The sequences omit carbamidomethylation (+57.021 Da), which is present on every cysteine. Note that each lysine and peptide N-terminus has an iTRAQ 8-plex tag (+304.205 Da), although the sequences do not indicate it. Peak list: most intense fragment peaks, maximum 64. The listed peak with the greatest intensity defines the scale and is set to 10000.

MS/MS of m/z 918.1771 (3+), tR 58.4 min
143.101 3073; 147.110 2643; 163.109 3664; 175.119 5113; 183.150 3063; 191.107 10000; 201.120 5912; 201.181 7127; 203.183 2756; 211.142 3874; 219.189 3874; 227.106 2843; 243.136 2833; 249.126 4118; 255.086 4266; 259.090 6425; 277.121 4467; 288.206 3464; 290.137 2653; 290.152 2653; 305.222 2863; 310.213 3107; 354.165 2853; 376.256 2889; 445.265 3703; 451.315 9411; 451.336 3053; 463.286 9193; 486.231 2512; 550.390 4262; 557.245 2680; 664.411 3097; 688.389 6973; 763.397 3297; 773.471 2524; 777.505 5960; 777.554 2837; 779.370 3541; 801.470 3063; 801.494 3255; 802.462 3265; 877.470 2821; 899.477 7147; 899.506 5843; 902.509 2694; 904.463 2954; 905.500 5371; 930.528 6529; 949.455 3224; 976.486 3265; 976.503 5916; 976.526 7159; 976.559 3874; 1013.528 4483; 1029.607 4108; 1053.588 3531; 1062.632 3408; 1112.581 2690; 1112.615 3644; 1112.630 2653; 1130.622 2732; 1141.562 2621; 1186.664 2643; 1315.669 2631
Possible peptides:
  GTPQIEVTFEVDANGILNVK (probable)
Modifications: only the fixed ones; Formula: C109[13C]14H202N30[15N]2O38; Monoisotopic mass: 2751.5268 Da; Mass error: -6.3 ppm; Matched intensity: 25%; Bonds covered: 9 of 19; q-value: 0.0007; Order taken from the database: G1-T2, P3-Q4, F9-I16, L17-N18
Assigned peaks: [(445.265, "b2-H2O"), (451.315, "y1"), (463.286, "b2"), (550.390, "y2"), (688.389, "b4"), (777.505, "y4"), (801.470, "b5"), (930.528, "b6"), (976.526, "y15(2+)"), (1029.607, "b7"), (1112.630, "b8-H2O"), (1130.622, "b8")]

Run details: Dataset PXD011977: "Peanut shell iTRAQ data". This one is from Arachis hypogaea. Conditions of this sample: run type: fraction series; material: shell; extract: high-pH reversed-phase peptide fraction; itraq channels: mixed treatment conditions. The protein sample was treated with trypsin for digestion. The experiment used TripleTOF 5600 as its mass spectrometer.